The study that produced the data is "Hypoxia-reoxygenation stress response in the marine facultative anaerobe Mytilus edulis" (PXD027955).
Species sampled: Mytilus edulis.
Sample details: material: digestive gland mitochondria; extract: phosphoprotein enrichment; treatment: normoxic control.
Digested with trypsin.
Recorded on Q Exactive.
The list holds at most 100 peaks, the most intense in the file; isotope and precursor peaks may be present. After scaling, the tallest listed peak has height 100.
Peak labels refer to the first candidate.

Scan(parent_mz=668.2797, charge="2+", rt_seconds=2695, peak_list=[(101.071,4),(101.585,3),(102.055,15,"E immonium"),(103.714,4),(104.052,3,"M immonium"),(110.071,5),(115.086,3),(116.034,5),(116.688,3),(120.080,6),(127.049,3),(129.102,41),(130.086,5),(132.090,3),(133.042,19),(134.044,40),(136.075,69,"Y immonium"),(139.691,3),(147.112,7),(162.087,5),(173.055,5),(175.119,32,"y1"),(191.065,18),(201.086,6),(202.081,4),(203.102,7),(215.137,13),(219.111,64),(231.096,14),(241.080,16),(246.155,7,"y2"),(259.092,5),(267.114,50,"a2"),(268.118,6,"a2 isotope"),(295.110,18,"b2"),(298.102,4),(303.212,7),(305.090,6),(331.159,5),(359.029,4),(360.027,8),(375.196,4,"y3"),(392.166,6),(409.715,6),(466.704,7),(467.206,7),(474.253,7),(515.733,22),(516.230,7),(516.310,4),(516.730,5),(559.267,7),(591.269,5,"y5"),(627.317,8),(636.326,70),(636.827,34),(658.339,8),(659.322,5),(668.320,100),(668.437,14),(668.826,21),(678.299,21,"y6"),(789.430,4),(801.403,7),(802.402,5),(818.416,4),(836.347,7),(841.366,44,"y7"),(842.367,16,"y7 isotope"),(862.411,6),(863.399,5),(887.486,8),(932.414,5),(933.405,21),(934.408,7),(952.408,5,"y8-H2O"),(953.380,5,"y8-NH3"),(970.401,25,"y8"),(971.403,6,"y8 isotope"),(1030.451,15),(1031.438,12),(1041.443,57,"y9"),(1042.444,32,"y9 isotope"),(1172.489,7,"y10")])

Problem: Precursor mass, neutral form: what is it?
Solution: 1334.545 Da, obtained as 2 × (m/z − 1.00728).

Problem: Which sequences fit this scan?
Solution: YMAEYSSEEAR
Est. probability: 99%
Could also be: none